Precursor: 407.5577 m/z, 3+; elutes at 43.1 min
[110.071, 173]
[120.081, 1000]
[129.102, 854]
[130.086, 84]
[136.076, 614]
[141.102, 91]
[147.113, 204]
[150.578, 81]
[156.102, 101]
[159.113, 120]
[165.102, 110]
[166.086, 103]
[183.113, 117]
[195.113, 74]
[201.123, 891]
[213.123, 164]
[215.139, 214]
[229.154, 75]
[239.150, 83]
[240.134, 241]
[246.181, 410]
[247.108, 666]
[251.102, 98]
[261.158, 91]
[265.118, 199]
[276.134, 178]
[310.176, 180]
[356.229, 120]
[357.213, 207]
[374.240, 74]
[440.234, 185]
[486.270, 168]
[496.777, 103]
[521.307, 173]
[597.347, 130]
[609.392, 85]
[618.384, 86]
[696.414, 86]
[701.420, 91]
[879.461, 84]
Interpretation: DILNM[+15.9949]EKTLK - good
Elemental formula: C52H93N13O18S
Precursor error: +2.5 ppm
Protein: Carbamoyl-phosphate synthase [ammonia], mitochondrial (CPS1, P31327)
Species: Homo sapiens
Neutral mass: 1219.651 Da
Annotation: y_1-H2O 129.102 | y_1-NH3 130.086 | y_1 147.113 | a_2 201.123 | y_7²⁺ 440.234 | y_8²⁺ 496.777 | y_5 618.384 | y_6-CH4SO 701.420 | y_7 879.461

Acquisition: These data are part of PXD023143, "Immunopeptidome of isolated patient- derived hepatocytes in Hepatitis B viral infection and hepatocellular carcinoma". The material is from Homo sapiens. The sample: extract: HLA-I bound peptides (immunoprecipitation). Keep in mind that nobody digested this sample with a protease before measuring it. The peptide ions were fragmented by HCD; the mass spectrometer was Orbitrap Fusion Lumos.